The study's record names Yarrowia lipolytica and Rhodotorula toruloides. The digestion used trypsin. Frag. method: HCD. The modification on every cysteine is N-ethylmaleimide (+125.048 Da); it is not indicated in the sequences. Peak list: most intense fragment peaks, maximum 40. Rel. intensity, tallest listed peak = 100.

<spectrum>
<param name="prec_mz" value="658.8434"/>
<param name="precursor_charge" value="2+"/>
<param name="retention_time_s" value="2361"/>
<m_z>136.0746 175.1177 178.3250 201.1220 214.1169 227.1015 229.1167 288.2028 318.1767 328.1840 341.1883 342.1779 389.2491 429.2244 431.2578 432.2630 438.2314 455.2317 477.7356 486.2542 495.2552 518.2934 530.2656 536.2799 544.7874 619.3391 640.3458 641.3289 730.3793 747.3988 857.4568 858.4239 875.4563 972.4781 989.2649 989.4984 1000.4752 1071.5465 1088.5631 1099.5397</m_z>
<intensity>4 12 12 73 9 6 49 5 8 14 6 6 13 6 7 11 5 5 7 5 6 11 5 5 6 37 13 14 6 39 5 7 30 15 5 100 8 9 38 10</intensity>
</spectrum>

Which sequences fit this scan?
DIVNQQTETLR
ID confidence: very high

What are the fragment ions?
175.1177: y1
201.1220: a2
214.1169: internal VN
229.1167: b2
288.2028: y2
328.1840: b3
342.1779: internal VNQ
389.2491: y3
429.2244: y7-H2O^2+
438.2314: y7^2+
486.2542: y8-H2O^2+
495.2552: y8^2+
518.2934: y4
536.2799: y9-NH3^2+
544.7874: y9^2+
619.3391: y5
730.3793: y6-NH3
747.3988: y6
858.4239: y7-NH3
875.4563: y7
972.4781: y8-NH3
989.4984: y8
1071.5465: y9-NH3
1088.5631: y9

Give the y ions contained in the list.
y1, y2, y3, y4, y5, y6, y7, y8 and y9.

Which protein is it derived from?
Kinetochore protein NDC80 (RHTO0S_06e07602g, A0A061AWF2, Rhodotorula toruloides), residues 377 to 387 (not unique: other genes encoding it, 1).